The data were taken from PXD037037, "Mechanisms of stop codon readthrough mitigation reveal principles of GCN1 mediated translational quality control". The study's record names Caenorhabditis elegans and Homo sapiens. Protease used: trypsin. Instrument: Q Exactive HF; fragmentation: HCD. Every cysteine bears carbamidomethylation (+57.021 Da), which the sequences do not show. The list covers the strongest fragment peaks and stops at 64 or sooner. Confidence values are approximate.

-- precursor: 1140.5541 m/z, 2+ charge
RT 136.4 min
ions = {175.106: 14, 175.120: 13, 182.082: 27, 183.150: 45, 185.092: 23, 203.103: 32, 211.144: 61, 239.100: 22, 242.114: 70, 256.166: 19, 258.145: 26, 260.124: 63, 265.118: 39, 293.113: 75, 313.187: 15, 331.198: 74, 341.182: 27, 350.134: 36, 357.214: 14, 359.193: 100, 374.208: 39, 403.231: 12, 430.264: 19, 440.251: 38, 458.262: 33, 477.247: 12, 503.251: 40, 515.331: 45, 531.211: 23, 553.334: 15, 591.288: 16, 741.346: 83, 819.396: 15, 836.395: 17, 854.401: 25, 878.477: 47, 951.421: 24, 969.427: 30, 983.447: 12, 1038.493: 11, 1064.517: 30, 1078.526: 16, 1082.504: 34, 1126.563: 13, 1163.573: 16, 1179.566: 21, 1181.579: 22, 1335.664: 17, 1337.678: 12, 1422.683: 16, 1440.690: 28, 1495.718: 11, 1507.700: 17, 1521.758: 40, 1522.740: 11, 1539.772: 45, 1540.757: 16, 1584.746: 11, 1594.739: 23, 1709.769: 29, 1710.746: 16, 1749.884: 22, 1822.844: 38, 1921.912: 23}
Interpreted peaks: 182.08 is y1 +Y, 239.10 is y2 +G, 531.21 is y4 +YE, 741.35 is y6 +PI, 1078.53 is y9 +HTV, 1179.57 is y10 +T, 1335.66 is y12 +GV, 1507.70 is y14 +GD, 1594.74 is y15 +S, 1709.77 is y16 +D, 1822.84 is y17 +L, 1921.91 is y18 +V, 203.10 is b2 +TT, 260.12 is b3 +G, 359.19 is b4 +V, 458.26 is b5 +V, 1440.69 is b15, 1539.77 is b16 +V, 1749.88 is b18 +PI, 350.13 is y3-H2O, 185.09 is b2-H2O, 242.11 is b3-H2O, 341.18 is b4-H2O, 440.25 is b5-H2O, 553.33 is b6-H2O, 1422.68 is b15-H2O, 1521.76 is b16-H2O, 175.11 is a2, 331.20 is a4, 430.26 is a5, 183.15 is internal-PI-CO, 211.14 is internal-PI, 256.17 is internal-GVV, 258.15 is internal-TGV, 265.12 is internal-YE-CO, 293.11 is internal-YE, 357.21 is internal-TGVV, 374.21 is internal-PIY, 503.25 is internal-PIYE
Best candidate: TTGVVLDSGDGVTHTVPIYEGY [very strong, 99%]
Molecular formula: C101H154N24O36
Calculated mass: 2279.0958 Da
Share of listed intensity explained: 74%
Specificity: one end was not made by the enzyme
Order taken from the database: G9-D10, G11-V12, H14-T15, P17-I18, Y19-E20